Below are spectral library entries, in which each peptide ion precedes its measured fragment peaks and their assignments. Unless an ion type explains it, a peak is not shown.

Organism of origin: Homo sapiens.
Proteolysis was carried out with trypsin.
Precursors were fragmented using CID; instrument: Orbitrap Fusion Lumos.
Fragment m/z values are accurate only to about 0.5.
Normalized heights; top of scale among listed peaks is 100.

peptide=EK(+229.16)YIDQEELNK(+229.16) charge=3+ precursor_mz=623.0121
376.2=39 [y1]
377.2=6 [y1 iso1]
490.3=100 [y2]
491.3=20 [y2 iso1]
503.7=10 [b6++]
552.8=10 [y7++]
559.4=16 [b7-H2O++]
568.4=39 [b7++]
586.3=10 [y3-NH3]
603.3=52 [y3]
609.3=7 [y8++]
617.0=19 [precursor-H2O+++]
632.9=44 [b8++]
650.3=9 [b3]
689.4=80 [b9++]
732.4=22 [y4]
733.2=8 [y4 iso1]
746.6=39 [b10++]
763.3=12 [b4]
Match confidence: firm

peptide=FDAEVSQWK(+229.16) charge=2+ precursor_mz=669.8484
263.1=4 [b2]
316.1=2 [b3-H2O]
334.1=4 [b3]
376.3=49 [y1]
377.2=5 [y1 iso1]
445.1=5 [b4-H2O]
463.2=10 [b4]
534.2=5 [a5]
544.2=5 [b5-H2O]
562.2=100 [b5 or y2]
631.3=5 [b6-H2O]
649.2=8 [b6]
650.1=3 [b6 iso1]
660.7=10 [precursor-H2O++]
690.4=19 [y3]
691.4=4 [y3 iso1]
759.3=8 [b7-H2O]
777.4=94 [y4]
778.4=20 [y4 iso1]
859.5=2 [y5-NH3]
876.5=21 [y5]
877.5=5 [y5 iso1]
945.4=7 [b8-H2O]
963.4=27 [b8]
964.4=6 [b8 iso1]
1005.6=3 [y6]
Match confidence: firm

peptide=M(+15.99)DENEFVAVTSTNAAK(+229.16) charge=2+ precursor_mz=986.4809
376.2=12 [y1]
447.3=10 [y2]
518.4=6 [y3]
632.3=9 [y4]
635.3=8 [b5]
733.5=15 [y5]
734.1=5 [y12++]
782.3=4 [b6]
820.5=45 [y6]
821.6=6 [y6 iso1]
864.4=12 [b7-NH3]
881.4=21 [b7]
921.6=100 [y7]
922.5=11 [y7 iso1]
935.4=7 [b8-NH3]
952.4=14 [b8]
1020.6=36 [y8]
1021.6=3 [y8 iso1]
1034.5=12 [b9-NH3]
1051.5=27 [b9]
1052.3=4 [b9 iso1]
1091.7=71 [y9]
1092.6=9 [y9 iso1]
1134.4=3 [b10-H2O]
1152.6=12 [b10]
1190.8=20 [y10]
1221.7=7 [b11-H2O]
1322.6=5 [b12-H2O]
1337.8=11 [y11]
1338.9=4 [y11 iso1]
1467.0=6 [y12]
1525.8=13 [b14]
1596.8=8 [b15]
1597.6=5 [b15 iso1]
Match confidence: firm

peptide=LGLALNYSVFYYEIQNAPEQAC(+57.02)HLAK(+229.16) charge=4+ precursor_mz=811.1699
376.2=10 [y1]
570.4=6 [y13+++]
641.8=100 [y9++]
667.9=7 [y15+++]
677.5=60 [y10++]
734.4=56 [y11++]
745.4=8 [b7]
767.3=7 [b13++]
798.2=14 [y18-H2O+++ or y12++]
824.1=8 [b14++]
855.1=9 [y13++]
931.4=13 [b9]
932.5=5 [b9 iso1]
945.1=22 [b16++]
980.7=88 [b17++]
1029.0=9 [b18++]
1078.7=5 [b10]
1241.7=8 [b11]
1533.8=5 [b13]
Match confidence: firm

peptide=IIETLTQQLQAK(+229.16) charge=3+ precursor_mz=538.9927
199.2=8 [a2]
227.1=12 [b2]
288.2=22 [y3++]
344.7=16 [y4++]
356.2=10 [b3]
376.2=65 [y1]
377.2=8 [y1 iso1]
408.7=15 [y5++]
439.2=5 [b4-H2O]
447.3=93 [y2]
448.2=12 [y2 iso1]
457.2=8 [b4]
472.9=47 [y6++]
511.7=13 [b9-H2O++]
521.0=100 [b9++]
523.2=70 [y7++]
533.1=17 [precursor-H2O+++]
552.3=15 [b5-H2O]
558.4=6 [y3-NH3]
570.3=44 [b5]
571.3=9 [b5 iso1]
575.4=68 [y3]
576.3=13 [y3 iso1]
580.0=10 [y8++]
584.9=39 [b10++]
611.4=10 [b11-H2O++]
620.5=58 [b11++]
630.5=25 [y9++]
653.3=7 [b6-H2O]
671.3=20 [b6]
672.4=6 [b6 iso1]
688.4=9 [y4]
694.9=34 [y10++]
799.4=8 [b7]
927.5=30 [b8]
928.5=8 [b8 iso1]
1040.6=9 [b9]
Match confidence: firm